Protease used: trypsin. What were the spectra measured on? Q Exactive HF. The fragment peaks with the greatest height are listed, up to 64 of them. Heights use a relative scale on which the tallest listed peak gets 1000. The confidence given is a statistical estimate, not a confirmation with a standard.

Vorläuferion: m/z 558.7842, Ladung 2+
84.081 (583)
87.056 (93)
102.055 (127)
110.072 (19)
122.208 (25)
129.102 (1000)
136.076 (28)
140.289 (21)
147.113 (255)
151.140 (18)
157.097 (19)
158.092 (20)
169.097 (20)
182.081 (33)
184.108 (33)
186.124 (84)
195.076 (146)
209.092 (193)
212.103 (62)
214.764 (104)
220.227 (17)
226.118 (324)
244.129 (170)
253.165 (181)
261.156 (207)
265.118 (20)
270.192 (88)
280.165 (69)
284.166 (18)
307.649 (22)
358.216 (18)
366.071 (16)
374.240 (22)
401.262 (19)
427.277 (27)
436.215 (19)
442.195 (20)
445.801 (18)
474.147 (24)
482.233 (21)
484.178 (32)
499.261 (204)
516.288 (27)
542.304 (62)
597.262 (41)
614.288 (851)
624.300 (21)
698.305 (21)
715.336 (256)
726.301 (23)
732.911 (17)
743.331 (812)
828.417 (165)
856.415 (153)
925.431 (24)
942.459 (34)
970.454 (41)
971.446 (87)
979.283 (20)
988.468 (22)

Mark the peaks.
84.08: imm(K-17) | 87.06: imm(N) | 102.06: imm(E) | 129.10: y1-18 | 147.11: y1 | 244.13: y2-17 | 253.17: b2-17 | 261.16: y2 | 270.19: b2 | 307.65: b5^2 | 374.24: y3 | 474.15: int(NDDE) | 482.23: b4-17 | 499.26: b4 | 597.26: b5-17 | 614.29: b5 | 715.34: a6 | 726.30: b6-17 | 743.33: b6 | 828.42: a7 | 856.42: b7 | 942.46: a8 | 970.45: b8

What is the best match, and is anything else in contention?
IRNDDELNK 99%

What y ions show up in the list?
y1, y2 and y3.

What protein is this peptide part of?
Histone H2A.1 (HTA1, P04911), residues 89 to 97; number of other genes with the same peptide: 1.